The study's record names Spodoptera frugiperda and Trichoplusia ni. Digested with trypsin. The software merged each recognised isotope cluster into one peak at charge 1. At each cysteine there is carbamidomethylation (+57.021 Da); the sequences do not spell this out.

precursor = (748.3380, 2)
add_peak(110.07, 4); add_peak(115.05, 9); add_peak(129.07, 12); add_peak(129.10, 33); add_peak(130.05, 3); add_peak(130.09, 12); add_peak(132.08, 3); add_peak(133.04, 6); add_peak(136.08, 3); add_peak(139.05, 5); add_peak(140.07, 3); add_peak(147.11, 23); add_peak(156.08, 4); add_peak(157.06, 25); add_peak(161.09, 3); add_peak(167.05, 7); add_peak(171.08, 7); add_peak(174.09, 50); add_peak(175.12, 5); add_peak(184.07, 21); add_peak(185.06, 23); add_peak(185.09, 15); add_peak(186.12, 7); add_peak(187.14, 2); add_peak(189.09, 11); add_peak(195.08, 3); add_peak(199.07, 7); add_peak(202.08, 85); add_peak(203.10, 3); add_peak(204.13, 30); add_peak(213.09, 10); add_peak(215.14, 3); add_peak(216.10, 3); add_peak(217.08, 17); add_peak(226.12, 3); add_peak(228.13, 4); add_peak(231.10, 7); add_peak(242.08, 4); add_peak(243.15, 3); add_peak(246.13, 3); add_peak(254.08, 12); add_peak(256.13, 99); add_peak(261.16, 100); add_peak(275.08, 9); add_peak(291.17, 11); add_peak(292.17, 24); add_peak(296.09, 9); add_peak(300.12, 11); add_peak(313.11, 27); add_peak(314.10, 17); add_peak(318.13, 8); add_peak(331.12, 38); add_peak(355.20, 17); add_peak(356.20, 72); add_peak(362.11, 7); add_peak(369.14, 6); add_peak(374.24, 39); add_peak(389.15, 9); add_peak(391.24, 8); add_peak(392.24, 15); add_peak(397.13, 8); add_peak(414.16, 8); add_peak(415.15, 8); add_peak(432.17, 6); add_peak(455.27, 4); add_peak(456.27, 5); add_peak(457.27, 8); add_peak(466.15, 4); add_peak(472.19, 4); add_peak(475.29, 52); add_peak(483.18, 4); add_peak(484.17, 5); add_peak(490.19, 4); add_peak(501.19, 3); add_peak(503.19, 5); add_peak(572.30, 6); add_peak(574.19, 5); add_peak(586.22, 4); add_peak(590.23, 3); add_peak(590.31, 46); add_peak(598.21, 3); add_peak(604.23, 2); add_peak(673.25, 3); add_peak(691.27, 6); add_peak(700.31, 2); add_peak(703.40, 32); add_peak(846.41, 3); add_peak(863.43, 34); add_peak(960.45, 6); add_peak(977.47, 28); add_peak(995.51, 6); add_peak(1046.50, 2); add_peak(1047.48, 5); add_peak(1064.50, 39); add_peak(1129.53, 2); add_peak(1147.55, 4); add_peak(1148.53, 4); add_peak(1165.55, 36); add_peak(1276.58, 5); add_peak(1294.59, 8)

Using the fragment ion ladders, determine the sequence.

The precursor ion (m/z 748.3380, charge 2+) has a neutral mass of 1494.661 Da.

y series, C-terminal end first, starting from the mass of water plus a proton (19.018):
y1 147.11: +128.09 = K
y2 204.13: +57.02 = G
y3 261.16: +57.03 = G
y4 374.24: +113.08 = L/I
y5 475.29: +101.05 = T
y6 590.31: +115.02 = D
y7 703.40: +113.09 = L/I
y8 863.43: +160.03 = C(+57.02)
y9 977.47: +114.04 = N
y10 1064.50: +87.03 = S
y11 1165.55: +101.05 = T
y12 1294.59: +129.04 = E
Step from the final y ion to the whole peptide (MH+): 201.08 = possibly N + S (order not shown)

b ions: N-terminus first, starting mass one proton (1.007):
b2 202.08: +201.07 = possibly N + S (order not shown)
b3 331.12: +129.04 = E
b4 432.17: +101.05 = T

What the steps support is (201.07 Da)ETSNCLDTLGGK; they leave the rest open. Mass does not tell L from I, so L stands for either.

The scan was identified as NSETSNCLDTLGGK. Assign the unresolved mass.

NS accounts for the 201.07 gap (calc. 201.075).
Calculated mass 1494.662 Da; observed 1494.661 Da.

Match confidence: secure, 99%
Labelled peaks: 261.16: y3, 202.08: b2, 475.29: y5, 174.09: a2, 590.31: y6, 1064.50: y10, 374.24: y4, 331.12: b3, 1165.55: y11, 863.43: y8, 129.10: y1-18, 703.40: y7, 204.13: y2, 977.47: y9, 313.11: b3-18, 185.06: b2-17, 147.11: y1, 184.07: b2-18, 314.10: b3-17, 217.08: int. SE, 130.09: y1-17, 189.09: int. TS, 300.12: int. SET-18, 213.09: int. ET-18, 275.08: int. NC, 115.05: int. GG, 389.15: int. CLD, 457.27: y5-18, 1294.59: y12, 414.16: b4-18, 318.13: int. SET, 415.15: b4-17, 199.07: int. SE-18, 171.08: int. TS-18, 362.11: int. SNC, 186.12: y2-18, 231.10: int. ET, 432.17: b4, 572.30: y6-18, 960.45: y9-17, 133.04: imm. C(cam), 503.19: int. NCLD, 1047.48: y10-17, 1276.58: y12-18, 1147.55: y11-18, 490.19: int. CLDT, 1148.53: y11-17, 228.13: int. LGG, 203.10: int. ET-28, 501.19: b5-18, 243.15: y3-18, 161.09: int. TS-28, 215.14: int. TL, 846.41: y8-17, 1046.50: y10-18, 187.14: int. TL-28